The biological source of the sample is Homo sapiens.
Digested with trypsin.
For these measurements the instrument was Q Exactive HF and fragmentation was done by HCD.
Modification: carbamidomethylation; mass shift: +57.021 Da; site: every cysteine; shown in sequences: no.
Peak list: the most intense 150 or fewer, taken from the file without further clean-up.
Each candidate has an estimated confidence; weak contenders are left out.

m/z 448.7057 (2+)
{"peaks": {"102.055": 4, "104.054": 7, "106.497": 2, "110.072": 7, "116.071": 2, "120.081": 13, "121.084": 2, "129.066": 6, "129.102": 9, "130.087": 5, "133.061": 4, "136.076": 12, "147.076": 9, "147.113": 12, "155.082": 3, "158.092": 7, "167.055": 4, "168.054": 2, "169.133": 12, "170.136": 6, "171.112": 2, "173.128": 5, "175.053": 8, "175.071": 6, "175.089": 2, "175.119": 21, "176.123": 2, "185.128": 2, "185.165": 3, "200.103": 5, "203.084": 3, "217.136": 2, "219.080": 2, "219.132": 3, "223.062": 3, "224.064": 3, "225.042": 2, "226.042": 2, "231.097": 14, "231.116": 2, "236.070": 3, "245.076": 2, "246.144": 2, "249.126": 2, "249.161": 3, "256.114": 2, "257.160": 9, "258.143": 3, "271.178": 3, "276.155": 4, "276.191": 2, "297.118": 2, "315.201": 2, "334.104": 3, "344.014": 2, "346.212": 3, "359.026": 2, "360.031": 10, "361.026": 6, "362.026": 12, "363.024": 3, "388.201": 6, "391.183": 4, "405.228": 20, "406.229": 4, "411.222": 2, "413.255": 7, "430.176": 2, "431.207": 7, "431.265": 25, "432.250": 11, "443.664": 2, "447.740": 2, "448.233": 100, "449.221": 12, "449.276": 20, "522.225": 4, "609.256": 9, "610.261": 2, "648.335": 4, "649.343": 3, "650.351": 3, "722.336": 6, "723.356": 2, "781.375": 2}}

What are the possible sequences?
SSLSMDEK
ID confidence: firm, 99%

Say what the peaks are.
imm E: 102.06
imm M: 104.05
y1-H2O: 129.10
y1-NH3: 130.09
a2: 147.08
y1: 147.11
b2: 175.07
y2-H2O: 258.14
y2: 276.16
y3: 391.18
y4: 522.23
y5: 609.26
y5 isotope: 610.26
y6: 722.34

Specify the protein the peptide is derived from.
Cytochrome c oxidase subunit 4 isoform 1, mitochondrial (COX4I1, P13073), residues 71 to 78.

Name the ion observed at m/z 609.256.
It is y5 at m/z 609.256: the last 5 residues (SMDEK), charge 1+.

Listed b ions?
b2.

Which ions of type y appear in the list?
y1, y2, y3, y4, y5 and y6.